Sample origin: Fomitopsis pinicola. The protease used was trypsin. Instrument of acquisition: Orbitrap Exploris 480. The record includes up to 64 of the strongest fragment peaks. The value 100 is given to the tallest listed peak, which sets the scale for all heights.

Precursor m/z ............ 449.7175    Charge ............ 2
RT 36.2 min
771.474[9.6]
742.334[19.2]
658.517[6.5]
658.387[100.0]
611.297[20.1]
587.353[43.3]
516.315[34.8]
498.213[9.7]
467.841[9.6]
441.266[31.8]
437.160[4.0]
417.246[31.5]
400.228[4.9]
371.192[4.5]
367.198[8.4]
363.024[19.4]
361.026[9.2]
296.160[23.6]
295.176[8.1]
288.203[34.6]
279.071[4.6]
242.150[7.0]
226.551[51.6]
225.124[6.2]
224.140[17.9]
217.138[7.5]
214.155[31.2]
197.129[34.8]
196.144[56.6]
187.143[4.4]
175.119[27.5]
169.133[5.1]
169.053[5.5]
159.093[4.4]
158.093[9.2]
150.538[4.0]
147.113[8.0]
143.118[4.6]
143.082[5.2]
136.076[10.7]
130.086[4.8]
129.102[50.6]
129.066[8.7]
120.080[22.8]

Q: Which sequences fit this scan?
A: GVMLC[Carbamidomethyl]YR
Confidence: probable, 95%

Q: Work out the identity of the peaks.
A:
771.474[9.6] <unknown>
742.334[19.2] <y5>
658.517[6.5] <unknown>
658.387[100.0] <unknown>
611.297[20.1] <y4>
587.353[43.3] <unknown>
516.315[34.8] <unknown>
498.213[9.7] <y3>
467.841[9.6] <unknown>
441.266[31.8] <unknown>
437.160[4.0] <unknown>
417.246[31.5] <unknown>
400.228[4.9] <unknown>
371.192[4.5] <unknown>
367.198[8.4] <unknown>
363.024[19.4] <unknown>
361.026[9.2] <unknown>
296.160[23.6] <unknown>
295.176[8.1] <unknown>
288.203[34.6] <unknown>
279.071[4.6] <unknown>
242.150[7.0] <unknown>
226.551[51.6] <unknown>
225.124[6.2] <unknown>
224.140[17.9] <unknown>
217.138[7.5] <unknown>
214.155[31.2] <unknown>
197.129[34.8] <unknown>
196.144[56.6] <unknown>
187.143[4.4] <unknown>
175.119[27.5] <y1>
169.133[5.1] <unknown>
169.053[5.5] <unknown>
159.093[4.4] <unknown>
158.093[9.2] <y1-NH3>
150.538[4.0] <unknown>
147.113[8.0] <unknown>
143.118[4.6] <unknown>
143.082[5.2] <unknown>
136.076[10.7] <imm Y>
130.086[4.8] <unknown>
129.102[50.6] <a2>
129.066[8.7] <unknown>
120.080[22.8] <unknown>